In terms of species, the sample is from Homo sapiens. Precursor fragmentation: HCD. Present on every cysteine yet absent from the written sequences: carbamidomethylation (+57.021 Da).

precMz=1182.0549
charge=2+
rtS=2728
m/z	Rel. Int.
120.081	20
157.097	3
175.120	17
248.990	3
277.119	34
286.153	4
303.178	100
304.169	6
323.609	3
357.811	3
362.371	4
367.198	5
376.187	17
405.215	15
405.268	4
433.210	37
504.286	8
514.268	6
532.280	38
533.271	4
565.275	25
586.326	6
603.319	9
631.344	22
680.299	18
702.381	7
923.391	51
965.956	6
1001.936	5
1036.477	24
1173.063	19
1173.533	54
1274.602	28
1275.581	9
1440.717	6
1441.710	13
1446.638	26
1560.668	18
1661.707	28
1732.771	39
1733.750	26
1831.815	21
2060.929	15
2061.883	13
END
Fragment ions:
mz,ion
175.120,y1
303.178,y2
565.275,y4
680.299,y5
923.391,y8
1036.477,y9
1173.533,y10
1446.638,y13
1560.668,y14
1661.707,y15
1732.771,y16
1831.815,y17
965.956,y18++
157.097,b2
304.169,b3
433.210,b4
532.280,b5
631.344,b6
702.381,b7
1440.717,b14
2060.929,b20
286.153,b3-H2O
514.268,b5-H2O
405.215,a4
504.286,a5
1173.063,precursor-H2O++
277.119,int FE
376.187,int VFE
120.081,imm F
Peptide: GVFEVVATNGDTHLGGEDFDQR - 0.99
Modified residues: none
Monoisotopic mass: 2362.0826 Da
Cleavages seen: 15 of 21
Organism: Homo sapiens
Residues the ladder does not order: G1-V2, G10-T12, G15-E17, F19-D20